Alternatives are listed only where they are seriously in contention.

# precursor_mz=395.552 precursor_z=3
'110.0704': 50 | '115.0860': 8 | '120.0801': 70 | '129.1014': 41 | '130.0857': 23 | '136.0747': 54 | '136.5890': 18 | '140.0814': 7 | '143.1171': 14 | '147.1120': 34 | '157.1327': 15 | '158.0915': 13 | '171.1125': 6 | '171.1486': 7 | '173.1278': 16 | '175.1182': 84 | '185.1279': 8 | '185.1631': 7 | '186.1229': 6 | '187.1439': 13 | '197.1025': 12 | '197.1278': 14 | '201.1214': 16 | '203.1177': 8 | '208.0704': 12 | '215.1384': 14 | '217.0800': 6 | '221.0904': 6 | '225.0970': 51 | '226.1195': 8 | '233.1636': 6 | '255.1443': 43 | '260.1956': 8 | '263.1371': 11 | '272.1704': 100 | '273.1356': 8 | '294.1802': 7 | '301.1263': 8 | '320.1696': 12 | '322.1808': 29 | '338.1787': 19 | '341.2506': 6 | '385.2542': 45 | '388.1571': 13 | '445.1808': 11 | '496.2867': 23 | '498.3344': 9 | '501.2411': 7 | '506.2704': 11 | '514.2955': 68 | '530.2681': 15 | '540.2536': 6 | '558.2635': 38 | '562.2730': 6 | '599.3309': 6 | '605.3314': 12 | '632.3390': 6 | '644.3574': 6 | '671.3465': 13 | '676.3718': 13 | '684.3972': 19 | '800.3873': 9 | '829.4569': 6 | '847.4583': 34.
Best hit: LSHYGIELPR
Probability: 99%
Modifications: none
Molecular formula: C54H85N15O15
Monoisotopic mass: 1183.6350 Da
Explained intensity: 65%
Backbone bonds with an ion: 8 of 9
Order not fixed by the main ion series: L1-S2
Fragment annotation: 175.1182 y1; 272.1704 y2; 136.5890 y2++; 385.2542 y3; 514.2955 y4; 684.3972 y6; 847.4583 y7; 201.1214 b2; 338.1787 b3; 501.2411 b4; 558.2635 b5; 671.3465 b6; 800.3873 b7; 158.0915 y1-NH3; 255.1443 y2-NH3; 496.2867 y4-H2O; 829.4569 y7-H2O; 320.1696 b3-H2O; 540.2536 b5-H2O; 173.1278 a2; 530.2681 a5; 143.1171 internal GI-CO; 171.1125 internal GI; 197.1025 internal SH-CO; 221.0904 internal YG; 225.0970 internal SH; 301.1263 internal HY; 388.1571 internal SHY; 445.1808 internal SHYG; 110.0704 immonium H; 136.0747 immonium Y

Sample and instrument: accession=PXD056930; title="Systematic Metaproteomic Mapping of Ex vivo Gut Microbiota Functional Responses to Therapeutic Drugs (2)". The sample: organism: human gut metagenome; material: feces (ex vivo cultured gut microbiota). Enzyme: trypsin. Spectra were acquired by HCD fragmentation; the instrument was Orbitrap Exploris 480.